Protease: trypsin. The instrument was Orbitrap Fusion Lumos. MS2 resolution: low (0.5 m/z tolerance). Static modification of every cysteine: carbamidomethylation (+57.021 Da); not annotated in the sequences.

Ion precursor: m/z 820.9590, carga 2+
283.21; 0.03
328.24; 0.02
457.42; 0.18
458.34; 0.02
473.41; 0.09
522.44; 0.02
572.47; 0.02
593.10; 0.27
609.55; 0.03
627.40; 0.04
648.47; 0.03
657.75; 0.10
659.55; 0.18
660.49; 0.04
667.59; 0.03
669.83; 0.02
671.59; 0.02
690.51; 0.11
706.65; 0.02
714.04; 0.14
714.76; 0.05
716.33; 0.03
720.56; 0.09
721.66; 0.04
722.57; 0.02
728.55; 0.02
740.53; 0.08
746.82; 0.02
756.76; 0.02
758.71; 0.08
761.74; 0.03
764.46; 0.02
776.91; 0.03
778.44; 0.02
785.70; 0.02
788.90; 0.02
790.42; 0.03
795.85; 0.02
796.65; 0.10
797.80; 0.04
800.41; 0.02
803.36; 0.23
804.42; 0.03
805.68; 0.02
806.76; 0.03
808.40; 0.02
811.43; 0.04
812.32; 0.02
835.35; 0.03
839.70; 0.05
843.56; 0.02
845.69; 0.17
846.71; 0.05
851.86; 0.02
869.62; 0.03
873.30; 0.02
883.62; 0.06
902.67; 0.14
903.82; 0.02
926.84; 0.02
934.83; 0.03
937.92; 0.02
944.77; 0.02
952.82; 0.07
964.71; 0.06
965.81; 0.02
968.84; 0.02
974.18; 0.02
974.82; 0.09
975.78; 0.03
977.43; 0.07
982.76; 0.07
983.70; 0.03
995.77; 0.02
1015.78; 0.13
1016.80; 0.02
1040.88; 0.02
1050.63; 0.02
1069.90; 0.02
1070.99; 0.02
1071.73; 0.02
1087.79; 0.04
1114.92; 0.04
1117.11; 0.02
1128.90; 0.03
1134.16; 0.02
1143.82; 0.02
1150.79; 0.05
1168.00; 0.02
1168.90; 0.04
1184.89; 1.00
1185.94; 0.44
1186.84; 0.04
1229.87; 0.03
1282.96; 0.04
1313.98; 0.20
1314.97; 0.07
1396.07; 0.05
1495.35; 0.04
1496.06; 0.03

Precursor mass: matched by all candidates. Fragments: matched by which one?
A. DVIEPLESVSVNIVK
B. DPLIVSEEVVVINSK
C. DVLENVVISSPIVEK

A, DVIEPLESVSVNIVK. Ion matches (b and y): 22 for A, 6 for B and 8 for C.

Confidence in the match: 99%
Explained peaks:
1184.89 → y11
1185.94 → y11 M+1
593.10 → y11^2
1313.98 → y12
659.55 → y6
457.42 → b4
845.69 → y8
714.04 → y13^2
796.65 → b7
657.75 → y12^2
974.82 → y9
473.41 → y4
758.71 → y7
982.76 → b9
1314.97 → y12 M+1
883.62 → b8
964.71 → b9-H2O
846.71 → y8 M+1
1150.79 → b11-H2O
1396.07 → b13
797.80 → b7 M+1
1282.96 → b12
660.49 → y6 M+1
1168.90 → b11
1087.79 → y10
983.70 → b9 M+1
667.59 → b6
975.78 → y9 M+1
328.24 → b3
572.47 → y5
965.81 → b9-H2O M+1
458.34 → b4 M+1